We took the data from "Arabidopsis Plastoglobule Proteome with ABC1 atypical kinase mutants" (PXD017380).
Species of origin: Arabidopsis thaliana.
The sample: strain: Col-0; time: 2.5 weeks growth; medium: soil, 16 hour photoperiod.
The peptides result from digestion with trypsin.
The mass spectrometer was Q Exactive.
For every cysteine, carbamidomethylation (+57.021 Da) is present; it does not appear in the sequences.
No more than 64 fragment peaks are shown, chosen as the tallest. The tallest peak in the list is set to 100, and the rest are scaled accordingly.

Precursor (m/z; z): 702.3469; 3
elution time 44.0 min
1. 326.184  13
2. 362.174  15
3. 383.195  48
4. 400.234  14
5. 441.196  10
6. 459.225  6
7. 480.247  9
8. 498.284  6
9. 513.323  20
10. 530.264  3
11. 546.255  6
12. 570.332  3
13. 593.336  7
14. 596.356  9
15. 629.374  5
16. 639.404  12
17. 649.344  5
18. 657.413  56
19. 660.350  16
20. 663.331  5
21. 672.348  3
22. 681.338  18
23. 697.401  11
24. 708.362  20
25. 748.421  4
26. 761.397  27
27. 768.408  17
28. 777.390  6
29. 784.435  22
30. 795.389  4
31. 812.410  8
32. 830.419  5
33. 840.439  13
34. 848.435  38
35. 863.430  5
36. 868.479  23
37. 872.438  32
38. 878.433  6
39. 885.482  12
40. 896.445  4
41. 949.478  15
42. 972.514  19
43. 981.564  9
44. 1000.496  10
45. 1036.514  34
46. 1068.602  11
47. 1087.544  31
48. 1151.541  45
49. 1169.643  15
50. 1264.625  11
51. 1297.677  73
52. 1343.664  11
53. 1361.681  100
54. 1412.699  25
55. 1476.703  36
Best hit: [+27.9949]-GIYPAVDPLDSTSTM[+15.9949]LQPR, 70%
Neutral mass: 2104.019 Da
Fragment annotation:
1. 326.184  13 "?"
2. 362.174  15 "b(3)"
3. 383.195  48 "int(PAVD)"
4. 400.234  14 "y(3)"
5. 441.196  10 "?"
6. 459.225  6 "b(4)"
7. 480.247  9 "int(PAVDP)"
8. 498.284  6 "?"
9. 513.323  20 "y(4)"
10. 530.264  3 "b(5)"
11. 546.255  6 "?"
12. 570.332  3 "?"
13. 593.336  7 "int(PAVDPL)"
14. 596.356  9 "y(5)-CH4SO"
15. 629.374  5 "?"
16. 639.404  12 "?"
17. 649.344  5 "y(12)-CH4SO^2"
18. 657.413  56 "?"
19. 660.350  16 "y(5)"
20. 663.331  5 "?"
21. 672.348  3 "?"
22. 681.338  18 "y(12)^2"
23. 697.401  11 "y(6)-CH4SO"
24. 708.362  20 "?"
25. 748.421  4 "?"
26. 761.397  27 "y(6)"
27. 768.408  17 "?"
28. 777.390  6 "?"
29. 784.435  22 "y(7)-CH4SO"
30. 795.389  4 "?"
31. 812.410  8 "?"
32. 830.419  5 "y(7)-H2O"
33. 840.439  13 "y(16)-CH4SO^2"
34. 848.435  38 "y(7)"
35. 863.430  5 "y(16)-H2O^2"
36. 868.479  23 "?"
37. 872.438  32 "y(16)^2"
38. 878.433  6 "?"
39. 885.482  12 "y(8)-CH4SO"
40. 896.445  4 "?"
41. 949.478  15 "y(8)"
42. 972.514  19 "y(9)-CH4SO"
43. 981.564  9 "?"
44. 1000.496  10 "?"
45. 1036.514  34 "y(9)"
46. 1068.602  11 "?"
47. 1087.544  31 "y(10)-CH4SO"
48. 1151.541  45 "y(10)"
49. 1169.643  15 "?"
50. 1264.625  11 "y(11)"
51. 1297.677  73 "y(12)-CH4SO"
52. 1343.664  11 "y(12)-H2O"
53. 1361.681  100 "y(12)"
54. 1412.699  25 "y(13)-CH4SO"
55. 1476.703  36 "y(13)"